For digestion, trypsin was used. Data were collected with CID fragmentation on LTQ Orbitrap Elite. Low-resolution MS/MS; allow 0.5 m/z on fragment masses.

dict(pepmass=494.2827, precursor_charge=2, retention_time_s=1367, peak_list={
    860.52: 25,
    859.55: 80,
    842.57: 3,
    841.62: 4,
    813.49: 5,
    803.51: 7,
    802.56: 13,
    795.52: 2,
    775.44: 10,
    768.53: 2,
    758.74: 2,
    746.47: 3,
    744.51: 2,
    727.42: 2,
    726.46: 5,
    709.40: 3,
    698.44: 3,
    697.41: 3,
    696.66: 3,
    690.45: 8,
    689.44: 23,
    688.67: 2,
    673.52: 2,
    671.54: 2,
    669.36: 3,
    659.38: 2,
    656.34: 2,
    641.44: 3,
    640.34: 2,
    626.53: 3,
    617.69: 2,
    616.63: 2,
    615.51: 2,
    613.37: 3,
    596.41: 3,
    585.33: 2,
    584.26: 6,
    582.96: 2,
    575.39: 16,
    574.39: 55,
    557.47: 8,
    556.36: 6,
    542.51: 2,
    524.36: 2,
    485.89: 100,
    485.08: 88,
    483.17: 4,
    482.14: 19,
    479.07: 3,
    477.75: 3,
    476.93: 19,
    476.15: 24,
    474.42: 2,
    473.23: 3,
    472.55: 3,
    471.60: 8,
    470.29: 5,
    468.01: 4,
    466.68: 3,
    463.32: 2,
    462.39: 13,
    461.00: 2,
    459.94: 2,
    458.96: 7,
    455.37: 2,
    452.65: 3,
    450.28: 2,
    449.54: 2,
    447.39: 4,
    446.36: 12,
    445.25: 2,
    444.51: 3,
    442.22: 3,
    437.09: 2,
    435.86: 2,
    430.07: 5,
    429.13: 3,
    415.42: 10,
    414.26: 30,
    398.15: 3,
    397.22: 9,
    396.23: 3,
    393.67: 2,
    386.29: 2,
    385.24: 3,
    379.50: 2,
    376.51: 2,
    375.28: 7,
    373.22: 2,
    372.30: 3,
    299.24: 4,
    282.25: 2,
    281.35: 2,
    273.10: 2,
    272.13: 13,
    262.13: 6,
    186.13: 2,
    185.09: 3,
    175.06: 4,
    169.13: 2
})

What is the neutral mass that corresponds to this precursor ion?
That works out to 986.551 Da: (m/z − 1.00728) × 2.

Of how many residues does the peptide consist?
Number of residues: 9.

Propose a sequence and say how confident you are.
KGIDQAISR
Conf.: secure

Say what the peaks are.
485.08 -> prec-18^2, 859.55 -> y8, 574.39 -> y5, 414.26 -> b4, 860.52 -> y8 iso1, 689.44 -> y6, 575.39 -> y5 iso1, 802.56 -> y7, 446.36 -> y4, 415.42 -> b4 iso1, 397.22 -> b4-17, 690.45 -> y6 iso1, 375.28 -> y3, 803.51 -> y7 iso1, 556.36 -> y5-18, 262.13 -> y2, 726.46 -> b7, 813.49 -> b8, 299.24 -> b3, 447.39 -> y4 iso1, 613.37 -> b6, 596.41 -> b6-17, 398.15 -> b4-17 iso1, 282.25 -> b3-17, 281.35 -> b3-18, 524.36 -> b5-18, 727.42 -> b7 iso1, 795.52 -> b8-18, 169.13 -> b2-17

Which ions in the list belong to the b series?
b3, b4, b6, b7 and b8.

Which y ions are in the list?
y2, y3, y4, y5, y6, y7 and y8.

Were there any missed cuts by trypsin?
Cleavage was missed after K1, for a total of 1.